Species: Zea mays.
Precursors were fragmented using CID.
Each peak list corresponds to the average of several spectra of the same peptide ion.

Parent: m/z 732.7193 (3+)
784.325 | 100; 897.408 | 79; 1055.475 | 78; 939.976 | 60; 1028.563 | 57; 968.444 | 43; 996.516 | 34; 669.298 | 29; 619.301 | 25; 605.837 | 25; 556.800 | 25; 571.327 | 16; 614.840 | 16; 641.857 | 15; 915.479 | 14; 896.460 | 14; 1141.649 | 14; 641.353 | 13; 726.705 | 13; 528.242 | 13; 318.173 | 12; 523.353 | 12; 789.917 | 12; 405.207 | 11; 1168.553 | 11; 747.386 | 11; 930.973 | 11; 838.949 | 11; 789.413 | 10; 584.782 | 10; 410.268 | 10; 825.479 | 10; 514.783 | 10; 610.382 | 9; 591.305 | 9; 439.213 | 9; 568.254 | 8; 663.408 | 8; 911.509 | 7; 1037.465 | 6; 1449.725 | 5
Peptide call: GFLSDVKPALLSALDTEYEK
Assignment confidence: almost certain, 99%
Chemical formula: C100H158N22O33; Theoretical neutral mass: 2195.1362 Da; Matched intensity: 92%; Backbone bonds with an ion: 15 of 19; Order taken from the database: G1-F2, P8-A9, Y18-K20
Peak labels:
439.21 y3+
568.25 y4+
669.30 y5+
784.33 y6+
897.41 y7+
968.44 y8+
1055.48 y9+
528.24 y9++
1168.55 y10+
584.78 y10++
1449.73 y13+
789.41 y14++
838.95 y15++
896.46 y16++
939.98 y17++
996.52 y18++
318.17 b3+
405.21 b4+
619.30 b6+
747.39 b7+
915.48 b9+
1028.56 b10+
514.78 b10++
1141.65 b11+
571.33 b11++
614.84 b12++
1037.47 y9-H2O+
930.97 y17-H2O++
605.84 b12-H2O++
641.35 b13-H2O++
591.31 a6+
726.71 parent-H2O+++
410.27 KPAL internal
641.86 b13-H2O++ M+1
789.92 y14++ M+1